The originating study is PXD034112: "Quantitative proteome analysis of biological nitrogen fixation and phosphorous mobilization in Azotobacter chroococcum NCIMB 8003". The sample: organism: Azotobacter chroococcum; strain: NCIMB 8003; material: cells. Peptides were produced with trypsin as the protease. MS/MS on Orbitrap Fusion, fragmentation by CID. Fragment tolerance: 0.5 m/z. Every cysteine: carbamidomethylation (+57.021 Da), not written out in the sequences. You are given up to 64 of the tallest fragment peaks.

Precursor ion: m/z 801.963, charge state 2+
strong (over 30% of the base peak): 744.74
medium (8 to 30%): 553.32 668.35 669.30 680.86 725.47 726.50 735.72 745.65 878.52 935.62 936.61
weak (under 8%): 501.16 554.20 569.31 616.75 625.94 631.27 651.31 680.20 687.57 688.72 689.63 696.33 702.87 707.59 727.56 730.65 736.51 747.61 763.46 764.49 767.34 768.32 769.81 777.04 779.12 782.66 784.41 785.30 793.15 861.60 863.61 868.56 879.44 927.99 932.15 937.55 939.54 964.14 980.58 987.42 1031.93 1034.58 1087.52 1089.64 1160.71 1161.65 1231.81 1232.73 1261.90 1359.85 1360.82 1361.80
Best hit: VEINLRPLPGAAQQP
Estimated probability: 0.99
Next best: -
Mods: none | Chemical formula: C71H119N21O21 | Monoisotopic mass: 1601.8889 Da | Explained intensity: 57% | Backbone bonds with an ion: 8 of 14 | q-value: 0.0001 | Neutral mass: 1601.911 Da
Explained peaks: 553.32 = y6-18, 569.31 = b5, 651.31 = y7-17, 668.35 = y7, 669.30 = y7 M+1, 725.47 = b6, 744.74 = b14^2, 763.46 = y8-18, 764.49 = y8-17, 793.15 = parent-18^2, 878.52 = y9, 879.44 = y9 M+1, 935.62 = b8, 1034.58 = y10, 1089.64 = b10, 1160.71 = b11, 1161.65 = b11 M+1, 1231.81 = b12, 1359.85 = b13, 1360.82 = b13 M+1